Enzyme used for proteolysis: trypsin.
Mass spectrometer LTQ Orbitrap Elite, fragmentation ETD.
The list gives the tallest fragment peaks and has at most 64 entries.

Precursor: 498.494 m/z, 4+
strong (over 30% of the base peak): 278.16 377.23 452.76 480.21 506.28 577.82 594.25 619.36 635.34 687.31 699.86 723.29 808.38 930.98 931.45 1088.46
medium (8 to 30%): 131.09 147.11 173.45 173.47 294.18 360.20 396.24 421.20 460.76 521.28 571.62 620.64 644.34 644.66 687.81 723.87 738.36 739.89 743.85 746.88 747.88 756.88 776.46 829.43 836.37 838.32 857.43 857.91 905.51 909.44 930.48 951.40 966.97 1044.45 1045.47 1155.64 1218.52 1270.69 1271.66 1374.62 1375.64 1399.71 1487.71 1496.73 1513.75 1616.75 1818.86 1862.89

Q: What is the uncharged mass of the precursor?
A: M = (m/z − 1.00728) × 4 = 1989.947 Da.

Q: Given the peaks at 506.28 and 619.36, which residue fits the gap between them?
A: The residue matching the gap of 113.08 is leucine or isoleucine (L/I), residue mass 113.08.

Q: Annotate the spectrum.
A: 147.11: y1, 294.18: y2, 131.09: z1, 278.16: z2, 377.23: z3, 506.28: z4, 619.36: z5, 452.76: z7(2+), 521.28: z8(2+), 577.82: z9(2+), 635.34: z10(2+), 699.86: z11(2+), 756.88: z12(2+), 620.64: z15(3+), 480.21: c4, 594.25: c5, 723.29: c6, 838.32: c7, 951.40: c8, 1088.46: c9, 687.31: c11(2+), 743.85: c12(2+), 808.38: c13(2+), 857.91: c14(2+), 931.45: c15(2+), 776.46: z6+H, 905.51: z7+H

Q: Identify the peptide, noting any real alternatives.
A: DYPSNEDLHERLEVFK [99%]

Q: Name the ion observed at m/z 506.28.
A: m/z 506.28 represents z4, namely the last 4 residues (EVFK), charge 1+.

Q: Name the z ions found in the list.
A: z1, z2, z3, z4, z5, z7, z8, z9, z10, z11, z12 and z15.